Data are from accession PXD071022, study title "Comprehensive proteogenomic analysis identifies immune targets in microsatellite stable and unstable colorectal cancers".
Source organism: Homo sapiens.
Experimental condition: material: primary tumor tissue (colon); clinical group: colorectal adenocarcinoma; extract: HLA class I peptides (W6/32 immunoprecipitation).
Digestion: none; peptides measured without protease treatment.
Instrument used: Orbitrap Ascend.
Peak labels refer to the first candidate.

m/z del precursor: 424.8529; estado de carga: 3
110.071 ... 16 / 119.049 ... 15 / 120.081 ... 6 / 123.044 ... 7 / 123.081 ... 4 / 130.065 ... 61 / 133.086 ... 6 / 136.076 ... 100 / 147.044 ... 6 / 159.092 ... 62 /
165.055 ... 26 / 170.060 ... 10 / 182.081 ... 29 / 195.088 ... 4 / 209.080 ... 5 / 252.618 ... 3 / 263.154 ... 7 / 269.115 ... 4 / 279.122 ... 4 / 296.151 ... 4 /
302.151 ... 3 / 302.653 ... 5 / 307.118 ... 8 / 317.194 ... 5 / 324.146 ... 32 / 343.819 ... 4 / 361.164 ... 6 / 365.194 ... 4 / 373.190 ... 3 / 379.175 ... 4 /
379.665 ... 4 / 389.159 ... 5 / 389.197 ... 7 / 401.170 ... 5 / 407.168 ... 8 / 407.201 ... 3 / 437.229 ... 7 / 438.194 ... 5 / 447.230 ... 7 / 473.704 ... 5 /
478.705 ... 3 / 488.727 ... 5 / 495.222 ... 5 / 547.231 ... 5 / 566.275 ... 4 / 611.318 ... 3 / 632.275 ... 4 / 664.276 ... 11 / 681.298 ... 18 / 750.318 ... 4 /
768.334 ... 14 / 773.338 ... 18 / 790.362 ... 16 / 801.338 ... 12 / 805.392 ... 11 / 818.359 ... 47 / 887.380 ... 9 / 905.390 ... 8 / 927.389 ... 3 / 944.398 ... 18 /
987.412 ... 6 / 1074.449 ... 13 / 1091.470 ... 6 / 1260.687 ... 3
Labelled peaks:
y1 +Y 182.081
y2 +S 269.115
b2 +WH 324.146
b3 +I 437.229
b4 +E 566.275
b5 +D 681.298
b6 +H 818.359
b8 +WS 1091.470
a2 296.151
a6 790.362
int. HIED 495.222
H immonium 110.071
Y immonium 136.076
W immonium 159.092
Leading candidate: WHIEDHWSY
ID confidence: 99%
Could also be: none in contention
PTMs: none
Formula: C61H73N15O16
Calculated mass: 1271.5360 Da
Mass error: +0.7 ppm
Bonds covered: 7 of 8
Neutral mass: 1271.537 Da
Residues the ladder does not order: W1-H2